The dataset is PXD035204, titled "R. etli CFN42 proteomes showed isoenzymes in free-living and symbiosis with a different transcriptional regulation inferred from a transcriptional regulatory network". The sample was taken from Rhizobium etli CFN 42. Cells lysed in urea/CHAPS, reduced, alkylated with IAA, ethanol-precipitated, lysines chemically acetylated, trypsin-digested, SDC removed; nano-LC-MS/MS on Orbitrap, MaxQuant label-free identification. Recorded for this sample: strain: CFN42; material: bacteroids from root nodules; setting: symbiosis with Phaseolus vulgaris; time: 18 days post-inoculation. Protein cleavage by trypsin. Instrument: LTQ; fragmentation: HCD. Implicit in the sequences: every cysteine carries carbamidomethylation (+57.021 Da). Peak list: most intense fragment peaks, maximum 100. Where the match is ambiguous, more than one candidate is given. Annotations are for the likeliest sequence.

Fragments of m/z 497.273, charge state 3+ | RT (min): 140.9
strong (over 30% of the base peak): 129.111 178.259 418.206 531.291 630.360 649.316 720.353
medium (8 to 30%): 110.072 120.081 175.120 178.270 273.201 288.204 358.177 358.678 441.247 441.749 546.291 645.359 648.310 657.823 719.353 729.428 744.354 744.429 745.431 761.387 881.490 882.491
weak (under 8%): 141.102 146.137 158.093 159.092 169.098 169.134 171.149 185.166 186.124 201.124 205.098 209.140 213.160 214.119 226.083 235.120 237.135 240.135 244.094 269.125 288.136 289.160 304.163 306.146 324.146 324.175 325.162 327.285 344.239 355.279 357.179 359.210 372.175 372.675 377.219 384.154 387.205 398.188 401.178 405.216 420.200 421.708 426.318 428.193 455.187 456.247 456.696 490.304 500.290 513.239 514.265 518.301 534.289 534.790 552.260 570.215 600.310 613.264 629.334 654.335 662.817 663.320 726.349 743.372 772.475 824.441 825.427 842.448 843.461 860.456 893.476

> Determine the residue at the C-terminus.
R, that is, arginine.

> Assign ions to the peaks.
175.12 is y1+; 304.16 is y2+; 418.21 is y3+; 531.29 is y4+; 630.36 is y5+; 729.43 is y6+; 205.10 is b2+; 306.15 is b3+; 405.22 is b4+; 518.30 is b5+; 761.39 is b7+; 860.46 is b8+; 158.09 is y1-NH3+; 401.18 is y3-NH3+; 514.27 is y4-NH3+; 534.79 is y9-NH3++; 288.14 is b3-H2O+; 387.21 is b4-H2O+; 500.29 is b5-H2O+; 629.33 is b6-H2O+; 743.37 is b7-H2O+; 744.35 is b7-NH3+; 842.45 is b8-H2O+; 377.22 is a4+; 490.30 is a5+; 357.18 is int(LEN); 456.25 is int(VLEN); 120.08 is immonium F

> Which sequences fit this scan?
FGTVLENVVLNER
Conf.: very strong
Other candidates: none

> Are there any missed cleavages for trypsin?
No site was missed.

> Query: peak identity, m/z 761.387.
m/z 761.387 corresponds to b7+, i.e. the first 7 residues (FGTVLEN), charge 1+.

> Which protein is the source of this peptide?
Phosphoenolpyruvate carboxykinase (ATP) (pckA, Q2KE66), residues 295 to 307.